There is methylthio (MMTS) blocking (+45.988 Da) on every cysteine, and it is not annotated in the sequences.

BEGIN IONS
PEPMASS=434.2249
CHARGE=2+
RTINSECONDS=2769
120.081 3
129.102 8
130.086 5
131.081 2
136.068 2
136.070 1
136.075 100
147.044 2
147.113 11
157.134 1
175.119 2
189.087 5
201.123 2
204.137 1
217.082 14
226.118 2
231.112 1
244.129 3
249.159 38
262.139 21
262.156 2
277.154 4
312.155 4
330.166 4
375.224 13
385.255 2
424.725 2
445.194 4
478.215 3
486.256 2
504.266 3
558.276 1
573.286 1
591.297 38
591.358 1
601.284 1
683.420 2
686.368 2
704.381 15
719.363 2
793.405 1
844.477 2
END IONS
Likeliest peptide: YLSELDK, firm, 99%
Elemental formula: C39H62N8O14 | Theoretical neutral mass: 866.4385 Da | Precursor error: -3.8 ppm | Share of listed intensity explained: 89% | Bonds covered: 6 of 6 | Precursor neutral mass: 866.435 Da
Explained peaks: 147.113 (y1); 262.139 (y2); 375.224 (y3); 504.266 (y4); 591.297 (y5); 704.381 (y6); 277.154 (b2); 129.102 (y1-H2O); 130.086 (y1-NH3); 244.129 (y2-H2O); 486.256 (y4-H2O); 573.286 (y5-H2O); 686.368 (y6-H2O); 249.159 (a2); 189.087 (internal-SE-CO); 201.123 (internal-LS); 217.082 (internal-SE); 312.155 (internal-LSE-H2O); 330.166 (internal-LSE); 445.194 (internal-SELD); 136.075 (imm. Y)

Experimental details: The sample was obtained from Marchantia polymorpha. The sample was digested using trypsin. MS/MS on Orbitrap Exploris 480, fragmentation by HCD.